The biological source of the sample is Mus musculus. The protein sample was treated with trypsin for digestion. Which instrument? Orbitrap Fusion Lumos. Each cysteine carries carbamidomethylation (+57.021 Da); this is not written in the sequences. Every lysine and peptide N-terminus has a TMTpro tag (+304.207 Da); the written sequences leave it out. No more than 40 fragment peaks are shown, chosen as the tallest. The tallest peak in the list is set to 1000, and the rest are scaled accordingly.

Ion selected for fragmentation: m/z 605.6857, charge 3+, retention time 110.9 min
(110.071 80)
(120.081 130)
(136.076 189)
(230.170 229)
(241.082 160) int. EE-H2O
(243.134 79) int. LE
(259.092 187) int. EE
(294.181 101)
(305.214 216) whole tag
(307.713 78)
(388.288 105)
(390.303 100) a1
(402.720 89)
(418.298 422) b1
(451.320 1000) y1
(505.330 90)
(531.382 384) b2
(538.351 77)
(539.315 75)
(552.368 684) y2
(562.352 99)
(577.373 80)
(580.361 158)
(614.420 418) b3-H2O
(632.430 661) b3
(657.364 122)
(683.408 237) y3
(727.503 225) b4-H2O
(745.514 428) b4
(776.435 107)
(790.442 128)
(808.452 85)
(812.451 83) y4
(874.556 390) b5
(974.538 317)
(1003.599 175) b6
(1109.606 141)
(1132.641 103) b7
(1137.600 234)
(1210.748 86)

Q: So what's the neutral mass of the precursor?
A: 1814.035 Da, from (m/z − 1.00728) × 3.

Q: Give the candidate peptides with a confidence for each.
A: {"LITLEEEMTK": "99%"}